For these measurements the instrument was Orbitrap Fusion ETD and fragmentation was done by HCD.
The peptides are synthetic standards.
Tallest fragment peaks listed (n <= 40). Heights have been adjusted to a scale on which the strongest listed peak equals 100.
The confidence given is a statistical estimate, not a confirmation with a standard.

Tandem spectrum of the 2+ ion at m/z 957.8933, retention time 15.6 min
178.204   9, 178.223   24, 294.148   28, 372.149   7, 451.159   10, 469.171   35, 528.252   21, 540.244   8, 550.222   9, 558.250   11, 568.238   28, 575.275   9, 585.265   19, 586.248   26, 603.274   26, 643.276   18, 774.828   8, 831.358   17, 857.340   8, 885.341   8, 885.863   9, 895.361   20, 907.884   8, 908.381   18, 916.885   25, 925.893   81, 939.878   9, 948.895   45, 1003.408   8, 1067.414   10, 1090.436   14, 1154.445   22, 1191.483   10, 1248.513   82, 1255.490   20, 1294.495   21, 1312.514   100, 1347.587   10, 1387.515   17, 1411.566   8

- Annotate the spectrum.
  y2 294.148
b5-H2O 372.149
y4 528.252
a7 575.275
b7-H2O 585.265
b7-NH3 586.248
b7 603.274
y5 643.276
b10-NH3 831.358
y16++ 857.340
y17++ 885.863
y7 895.361
prec-CH4SO++ 925.893
prec-H2O++ 948.895
b12-NH3 1003.408
y9 1067.414
y10-CH4SO 1090.436
y10 1154.445
y11-CH4SO 1191.483
y12-CH4SO 1248.513
y11 1255.490
y12-H2O 1294.495
y12 1312.514
y13-CH4SO 1347.587
b15 1387.515
y13 1411.566

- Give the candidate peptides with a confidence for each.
  GSGTSNVGTSGDHDDSFM(+15.99)K
Reliability: 0.99

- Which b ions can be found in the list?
  b7 and b15.

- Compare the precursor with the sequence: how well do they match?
  From the calculated m/z, 957.8922, an error of +1.2 ppm follows.